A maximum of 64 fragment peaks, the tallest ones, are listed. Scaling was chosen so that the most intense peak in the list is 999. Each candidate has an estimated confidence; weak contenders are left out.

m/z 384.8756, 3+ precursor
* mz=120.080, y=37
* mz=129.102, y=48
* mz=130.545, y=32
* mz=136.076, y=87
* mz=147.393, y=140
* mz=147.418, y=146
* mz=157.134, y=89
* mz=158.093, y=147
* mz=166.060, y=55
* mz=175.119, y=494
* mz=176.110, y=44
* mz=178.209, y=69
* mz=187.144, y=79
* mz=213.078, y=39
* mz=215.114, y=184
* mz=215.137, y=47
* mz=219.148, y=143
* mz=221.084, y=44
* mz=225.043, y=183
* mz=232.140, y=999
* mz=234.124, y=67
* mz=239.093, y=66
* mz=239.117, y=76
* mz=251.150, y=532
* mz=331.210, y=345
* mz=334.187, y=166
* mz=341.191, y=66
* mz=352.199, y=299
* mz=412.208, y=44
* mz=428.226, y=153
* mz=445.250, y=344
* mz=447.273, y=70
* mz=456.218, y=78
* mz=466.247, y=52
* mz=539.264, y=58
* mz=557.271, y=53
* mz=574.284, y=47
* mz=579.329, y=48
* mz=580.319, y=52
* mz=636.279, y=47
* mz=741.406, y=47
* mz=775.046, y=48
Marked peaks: 175.119 [y1 +R], 232.140 [y2 +G], 331.210 [y3 +V], 445.250 [y4 +N], 251.150 [b2 +LH], 352.199 [b3 +T], 579.329 [b5 +LN], 158.093 [y1-NH3], 215.114 [y2-NH3], 428.226 [y4-NH3], 557.271 [y5-NH3], 334.187 [b3-H2O], 447.273 [b4-H2O]
Proposed sequence: LHTLNENVGR
Match probability: 0.99
Monoisotopic mass: 1151.6047 Da; Error: +0.2 ppm; Bonds covered: 7 of 9; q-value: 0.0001; Neutral mass: 1151.605 Da

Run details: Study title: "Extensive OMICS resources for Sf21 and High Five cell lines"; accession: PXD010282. Species in the dataset: Spodoptera frugiperda and Trichoplusia ni. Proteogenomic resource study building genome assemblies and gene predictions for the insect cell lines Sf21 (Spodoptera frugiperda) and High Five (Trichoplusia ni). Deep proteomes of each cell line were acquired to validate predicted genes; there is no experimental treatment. Experimental condition: strain: High Five; material: cells; extract: tryptic peptides, high pH reversed-phase prefractionated; method: MaxQuant Andromeda peak list, HCD FTMS. Cleaved with trypsin. The peak lists were processed by MaxQuant, which moves fragments of known charge to their 1+ m/z.